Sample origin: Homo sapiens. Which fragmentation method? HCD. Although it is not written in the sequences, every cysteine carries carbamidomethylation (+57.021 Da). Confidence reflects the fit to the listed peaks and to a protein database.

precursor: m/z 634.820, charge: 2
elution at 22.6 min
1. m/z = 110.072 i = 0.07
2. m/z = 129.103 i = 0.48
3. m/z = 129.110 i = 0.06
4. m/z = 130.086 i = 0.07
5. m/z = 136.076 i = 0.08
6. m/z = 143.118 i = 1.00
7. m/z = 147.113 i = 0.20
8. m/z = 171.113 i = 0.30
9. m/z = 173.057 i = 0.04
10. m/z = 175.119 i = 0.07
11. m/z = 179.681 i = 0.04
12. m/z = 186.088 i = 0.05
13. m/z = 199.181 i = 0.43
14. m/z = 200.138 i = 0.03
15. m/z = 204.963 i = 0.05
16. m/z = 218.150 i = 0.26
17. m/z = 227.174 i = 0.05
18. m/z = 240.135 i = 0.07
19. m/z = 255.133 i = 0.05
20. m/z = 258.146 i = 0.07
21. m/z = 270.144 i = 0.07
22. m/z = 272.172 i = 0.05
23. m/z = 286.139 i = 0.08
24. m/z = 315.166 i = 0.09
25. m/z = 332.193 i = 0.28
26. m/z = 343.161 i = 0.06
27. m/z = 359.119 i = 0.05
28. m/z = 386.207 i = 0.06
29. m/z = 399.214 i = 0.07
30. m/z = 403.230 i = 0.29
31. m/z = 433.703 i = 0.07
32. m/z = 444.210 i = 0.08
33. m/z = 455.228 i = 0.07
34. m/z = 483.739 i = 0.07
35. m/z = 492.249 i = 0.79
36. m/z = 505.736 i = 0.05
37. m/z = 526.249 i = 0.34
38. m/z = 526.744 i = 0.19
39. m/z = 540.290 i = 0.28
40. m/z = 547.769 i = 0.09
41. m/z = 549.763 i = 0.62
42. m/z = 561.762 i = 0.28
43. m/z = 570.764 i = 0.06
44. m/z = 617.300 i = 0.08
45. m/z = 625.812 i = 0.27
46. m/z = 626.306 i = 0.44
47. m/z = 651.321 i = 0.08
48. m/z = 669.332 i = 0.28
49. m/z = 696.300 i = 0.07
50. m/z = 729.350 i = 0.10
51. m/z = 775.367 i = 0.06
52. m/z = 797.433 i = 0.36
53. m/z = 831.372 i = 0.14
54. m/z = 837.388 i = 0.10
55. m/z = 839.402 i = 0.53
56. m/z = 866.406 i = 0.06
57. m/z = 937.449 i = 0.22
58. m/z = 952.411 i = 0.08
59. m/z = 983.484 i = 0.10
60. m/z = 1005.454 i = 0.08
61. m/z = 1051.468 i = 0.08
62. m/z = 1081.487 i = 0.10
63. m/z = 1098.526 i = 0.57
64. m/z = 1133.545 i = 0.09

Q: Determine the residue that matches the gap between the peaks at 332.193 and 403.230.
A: Subtraction gives 71.037, which matches the residue mass of alanine (A) (71.037).

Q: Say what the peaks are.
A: y1 +K at 147.113 | y2 +A at 218.150 | y3 +N at 332.193 | y4 +A at 403.230 | y5 +H at 540.290 | y6 +E at 669.332 | y7 +K at 797.433 | y7^2 at 399.214 | y9 +GE at 983.484 | y9^2 at 492.249 | y10 +D at 1098.526 | y10^2 at 549.763 | b2 +GI at 171.113 | b3 +D at 286.139 | b4 +G at 343.161 | b7 +EKE at 729.350 | b8 +H at 866.406 | b8^2 at 433.703 | b9 +A at 937.449 | b10 +N at 1051.468 | b10^2 at 526.249 | b11^2 +A at 561.762 | y1-H2O at 129.103 | y1-NH3 at 130.086 | y2-H2O at 200.138 | y3-NH3 at 315.166 | y4-NH3 at 386.207 | y6-H2O at 651.321 | y8-NH3^2 at 455.228 | y9-NH3^2 at 483.739 | y10-NH3 at 1081.487 | a2 at 143.118 | a3 at 258.146 | prec-H2O^2 at 625.812 | prec-NH3^2 at 626.306 | int DG at 173.057 | int AN at 186.088 | int GEKE at 444.210 | imm H at 110.072

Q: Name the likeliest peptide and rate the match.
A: GIDGEKEHANAK (99%)

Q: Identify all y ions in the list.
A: y1, y2, y3, y4, y5, y6, y7, y9 and y10.

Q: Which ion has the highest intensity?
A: m/z 143.118, ion a2, the first 2 residues (GI), charge 1+, minus CO.

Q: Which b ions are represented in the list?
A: b2, b3, b4, b7, b8, b9, b10 and b11.